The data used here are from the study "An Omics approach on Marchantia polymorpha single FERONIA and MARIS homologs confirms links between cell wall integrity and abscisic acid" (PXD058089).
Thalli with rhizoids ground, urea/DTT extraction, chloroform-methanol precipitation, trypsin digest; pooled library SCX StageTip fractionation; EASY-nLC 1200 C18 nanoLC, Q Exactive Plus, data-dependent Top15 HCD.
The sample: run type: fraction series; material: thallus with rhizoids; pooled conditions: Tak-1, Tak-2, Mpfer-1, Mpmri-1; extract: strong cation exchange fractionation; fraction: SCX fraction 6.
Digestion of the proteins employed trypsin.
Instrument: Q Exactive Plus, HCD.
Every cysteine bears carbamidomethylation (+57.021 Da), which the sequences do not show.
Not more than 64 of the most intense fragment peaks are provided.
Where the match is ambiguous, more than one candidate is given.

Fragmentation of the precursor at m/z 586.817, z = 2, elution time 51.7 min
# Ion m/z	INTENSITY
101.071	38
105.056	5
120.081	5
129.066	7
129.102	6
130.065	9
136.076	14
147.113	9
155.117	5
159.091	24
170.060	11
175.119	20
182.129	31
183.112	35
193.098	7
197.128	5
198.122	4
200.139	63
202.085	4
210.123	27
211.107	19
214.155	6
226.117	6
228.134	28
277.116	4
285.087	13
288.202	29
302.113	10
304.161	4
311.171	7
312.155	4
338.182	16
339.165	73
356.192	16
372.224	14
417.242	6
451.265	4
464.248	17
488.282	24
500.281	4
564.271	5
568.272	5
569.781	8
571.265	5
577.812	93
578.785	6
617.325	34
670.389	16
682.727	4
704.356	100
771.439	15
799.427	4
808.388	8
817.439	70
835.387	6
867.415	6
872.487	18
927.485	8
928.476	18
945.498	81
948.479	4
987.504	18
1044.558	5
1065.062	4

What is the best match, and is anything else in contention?
QVQLSEAEIR (0.99)

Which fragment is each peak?
101.071 [a1] | 175.119 [y1] | 200.139 [a2] | 210.123 [b2-H2O] | 211.107 [b2-NH3] | 228.134 [b2] | 288.202 [y2] | 338.182 [b3-H2O] | 339.165 [b3-NH3] | 356.192 [b3] | 417.242 [y3] | 451.265 [b4-H2O] | 464.248 [y8-H2O++] | 488.282 [y4] | 577.812 [precursor-H2O++] | 617.325 [y5] | 704.356 [y6] | 799.427 [y7-H2O] | 817.439 [y7] | 867.415 [b8-H2O] | 927.485 [y8-H2O] | 928.476 [y8-NH3] | 945.498 [y8] | 1044.558 [y9]
Probably mixed in: WDTTGLQGPAK/2 at m/z 587.30, with 147.113 [y1] | 302.113 [b2] | 372.224 [y4] | 500.281 [y5] | 670.389 [y7] | 771.439 [y8] | 872.487 [y9] | 987.504 [y10]